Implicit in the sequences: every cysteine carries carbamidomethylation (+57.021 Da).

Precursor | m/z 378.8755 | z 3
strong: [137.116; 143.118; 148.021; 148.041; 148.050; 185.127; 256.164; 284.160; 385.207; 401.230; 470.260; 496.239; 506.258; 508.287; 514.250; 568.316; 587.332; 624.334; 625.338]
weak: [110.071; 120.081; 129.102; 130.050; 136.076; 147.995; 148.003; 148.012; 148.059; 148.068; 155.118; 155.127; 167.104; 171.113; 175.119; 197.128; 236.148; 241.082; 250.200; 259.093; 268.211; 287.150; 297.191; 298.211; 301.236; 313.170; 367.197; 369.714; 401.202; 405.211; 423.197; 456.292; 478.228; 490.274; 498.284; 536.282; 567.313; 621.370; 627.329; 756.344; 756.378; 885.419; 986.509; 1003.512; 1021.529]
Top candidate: LK[Label:13C(6)15N(2)]EELEEAR[Label:13C(6)15N(4)], 99%
Modified residues: a heavy SILAC label on K2 and a heavy SILAC label on R9; Chemical formula: C35[13C]12H81N7[15N]6O18; Share of listed intensity explained: 34%; Cleavages seen: 8 of 8; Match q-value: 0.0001; Protein: Eukaryotic translation initiation factor 4 gamma 1 (EIF4G1, Q04637); Location: 880-888; Protein's organism: Homo sapiens; Neutral mass: 1133.605 Da; Order not fixed by the main ion series: none
Identified fragments: y1 at 185.13; b2 at 250.20; y2 at 256.16; y3-H2O at 367.20; y3 at 385.21; b4-H2O at 490.27; y4-H2O at 496.24; b4 at 508.29; y4 at 514.25; b5 at 621.37; y5 at 627.33; y6 at 756.38; y7 at 885.42; y8-H2O at 1003.51; y8 at 1021.53

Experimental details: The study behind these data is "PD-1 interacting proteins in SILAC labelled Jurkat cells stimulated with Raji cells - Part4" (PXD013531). Sampled organism(s): Homo sapiens. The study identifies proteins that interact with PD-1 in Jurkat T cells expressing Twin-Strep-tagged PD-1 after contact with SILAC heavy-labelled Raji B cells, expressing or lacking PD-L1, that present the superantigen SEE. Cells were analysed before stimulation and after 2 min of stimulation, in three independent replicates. Sample conditions: strain: Jurkat T cells with heavy-labelled Raji B cells; material: PD-1-OST affinity-purified complexes from cell lysate; extract: Strep-Tactin affinity purification. Peptides were generated by digestion with trypsin. Mass spectrometer used: Orbitrap Fusion Lumos. Peaks come from MaxQuant's processed lists, in which most multiply charged fragments are given as 1+.